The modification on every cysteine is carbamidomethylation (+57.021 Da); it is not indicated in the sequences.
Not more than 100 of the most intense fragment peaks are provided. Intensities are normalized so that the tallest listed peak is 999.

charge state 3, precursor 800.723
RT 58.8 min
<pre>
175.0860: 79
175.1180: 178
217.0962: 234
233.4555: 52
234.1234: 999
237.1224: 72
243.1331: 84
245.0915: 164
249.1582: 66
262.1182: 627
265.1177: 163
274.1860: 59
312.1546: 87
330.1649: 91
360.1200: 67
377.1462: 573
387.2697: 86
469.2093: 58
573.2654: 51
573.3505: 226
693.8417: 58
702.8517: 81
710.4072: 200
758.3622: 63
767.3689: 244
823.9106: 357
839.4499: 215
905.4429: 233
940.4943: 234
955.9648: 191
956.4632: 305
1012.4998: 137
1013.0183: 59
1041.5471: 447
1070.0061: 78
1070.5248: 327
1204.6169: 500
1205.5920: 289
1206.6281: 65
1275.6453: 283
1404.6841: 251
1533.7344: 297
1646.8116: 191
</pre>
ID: NFDLTYLEEAYTTEHWLVR (prob. 0.99)
Theoretical neutral mass: 2399.1434 Da | Explained intensity: 87% | Bonds covered: 17 of 18 | Observed mass: 2399.147 Da | Order not fixed by the main ion series: N1-F2
Fragment ions: 175.1180: y(1); 234.1234: a(2); 237.1224: internal TY-CO; 243.1331: internal LE; 245.0915: b(2)-NH3; 262.1182: b(2); 265.1177: internal TY; 274.1860: y(2); 312.1546: internal DLT-H2O; 330.1649: internal DLT; 360.1200: b(3)-NH3; 377.1462: b(3); 387.2697: y(3); 573.2654: b(5)-H2O; 573.3505: y(4); 693.8417: y(11)-H2O^2; 702.8517: y(11)^2; 710.4072: y(5); 758.3622: y(12)-H2O^2; 767.3689: y(12)^2; 823.9106: y(13)^2; 839.4499: y(6); 905.4429: y(14)^2; 940.4943: y(7); 955.9648: y(15)^2; 956.4632: y(15)^2 iso1; 1012.4998: y(16)^2; 1041.5471: y(8); 1070.0061: y(17)^2; 1204.6169: y(9); 1275.6453: y(10); 1404.6841: y(11); 1533.7344: y(12); 1646.8116: y(13)

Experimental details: The sample: material: salivary glands (mature females); extract: soluble protein, trypsin digest. Digestion: trypsin. MS used: Q Exactive Plus.